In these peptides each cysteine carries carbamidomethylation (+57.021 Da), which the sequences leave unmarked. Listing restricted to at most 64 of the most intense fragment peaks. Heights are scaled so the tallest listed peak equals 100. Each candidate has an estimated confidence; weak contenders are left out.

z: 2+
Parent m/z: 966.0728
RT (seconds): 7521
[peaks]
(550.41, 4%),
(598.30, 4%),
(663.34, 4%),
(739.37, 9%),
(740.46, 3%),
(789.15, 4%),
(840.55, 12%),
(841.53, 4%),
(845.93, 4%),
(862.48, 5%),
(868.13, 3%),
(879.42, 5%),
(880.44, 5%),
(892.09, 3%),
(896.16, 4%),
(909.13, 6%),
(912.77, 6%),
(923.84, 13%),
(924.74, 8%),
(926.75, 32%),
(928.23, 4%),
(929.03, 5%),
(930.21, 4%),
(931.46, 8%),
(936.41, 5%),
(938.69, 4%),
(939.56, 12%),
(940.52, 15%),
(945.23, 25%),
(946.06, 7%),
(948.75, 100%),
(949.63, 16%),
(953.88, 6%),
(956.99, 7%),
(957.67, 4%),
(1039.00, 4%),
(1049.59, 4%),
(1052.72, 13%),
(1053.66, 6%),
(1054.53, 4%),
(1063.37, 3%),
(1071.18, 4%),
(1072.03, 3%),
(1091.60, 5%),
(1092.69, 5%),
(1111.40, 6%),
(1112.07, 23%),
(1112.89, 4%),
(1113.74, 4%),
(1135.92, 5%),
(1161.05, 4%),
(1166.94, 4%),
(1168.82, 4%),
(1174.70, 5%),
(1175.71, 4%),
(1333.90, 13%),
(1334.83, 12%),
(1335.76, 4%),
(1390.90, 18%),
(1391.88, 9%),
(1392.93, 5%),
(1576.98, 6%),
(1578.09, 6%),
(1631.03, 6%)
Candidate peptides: {"QLLWGPALLVTPVLEPGK": "confident, 98%"}
Monoisotopic mass: 1930.1292 Da | Error: +1.0 ppm | Bonds covered: 8 of 17 | From protein: Lysosomal alpha-glucosidase (Gaa, A6HL76) | Protein's organism: Rattus norvegicus | Order taken from the database: Q1-L3, P6-L8, P12-E15, P16-K18
Assignments:
- 598.30: b5
- 739.37: y7
- 740.46: y7 13C
- 789.15: y15^2
- 840.55: y8
- 841.53: y8 13C
- 862.48: b8-NH3
- 879.42: b8
- 939.56: y9
- 1052.72: y10
- 1053.66: y10 13C
- 1091.60: b10
- 1174.70: b11-H2O
- 1333.90: y13
- 1334.83: y13 13C
- 1390.90: y14
- 1391.88: y14 13C
- 1576.98: y15
- 1578.09: y15 13C
- 1631.03: b15

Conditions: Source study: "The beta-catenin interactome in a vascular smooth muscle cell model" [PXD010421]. The analysed material came from Rattus norvegicus. Conditions of this sample: strain: A10 (ATCC CRL-1476); material: aortic vascular smooth muscle cells; medium: high glucose DMEM with 10% fetal bovine serum; treatment: anti-beta-catenin antibody pull-down; extract: immunoprecipitate eluate. The protein sample was treated with trypsin for digestion. The instrument in this experiment was LTQ Orbitrap Elite; ions were fragmented by CID. Low-resolution MS/MS; allow 0.5 m/z on fragment masses.